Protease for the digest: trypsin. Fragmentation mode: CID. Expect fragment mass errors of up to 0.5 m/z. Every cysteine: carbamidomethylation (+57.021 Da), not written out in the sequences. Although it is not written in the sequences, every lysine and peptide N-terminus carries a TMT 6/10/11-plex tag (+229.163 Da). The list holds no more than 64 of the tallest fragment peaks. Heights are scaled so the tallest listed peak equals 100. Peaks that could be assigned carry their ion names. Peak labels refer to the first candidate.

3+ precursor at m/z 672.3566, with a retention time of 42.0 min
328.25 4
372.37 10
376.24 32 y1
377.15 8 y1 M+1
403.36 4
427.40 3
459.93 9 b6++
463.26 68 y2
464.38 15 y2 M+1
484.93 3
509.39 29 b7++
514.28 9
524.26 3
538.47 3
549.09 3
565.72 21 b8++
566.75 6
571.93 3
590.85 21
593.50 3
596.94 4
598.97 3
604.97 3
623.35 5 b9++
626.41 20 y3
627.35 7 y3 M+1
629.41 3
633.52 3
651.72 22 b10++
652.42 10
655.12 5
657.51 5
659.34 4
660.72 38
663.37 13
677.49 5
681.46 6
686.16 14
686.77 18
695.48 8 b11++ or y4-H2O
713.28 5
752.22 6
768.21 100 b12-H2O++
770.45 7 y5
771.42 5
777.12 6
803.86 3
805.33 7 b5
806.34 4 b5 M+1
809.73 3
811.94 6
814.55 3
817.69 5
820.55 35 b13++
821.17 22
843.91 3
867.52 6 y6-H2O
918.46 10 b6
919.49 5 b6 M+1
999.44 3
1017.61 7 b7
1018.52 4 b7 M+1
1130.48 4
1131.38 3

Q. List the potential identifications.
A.
- DCTQAIVLDGSYSK (confidence 0.99)

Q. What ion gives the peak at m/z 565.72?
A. The peak at m/z 565.72 is b8++: the first 8 residues (DCTQAIVL), charge 2+.

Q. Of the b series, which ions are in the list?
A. b5, b6, b7, b8, b9, b10 and b13.

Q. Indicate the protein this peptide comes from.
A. RNA polymerase II-associated protein 3 (Rpap3, Q9D706, Mus musculus), residues 340 to 353.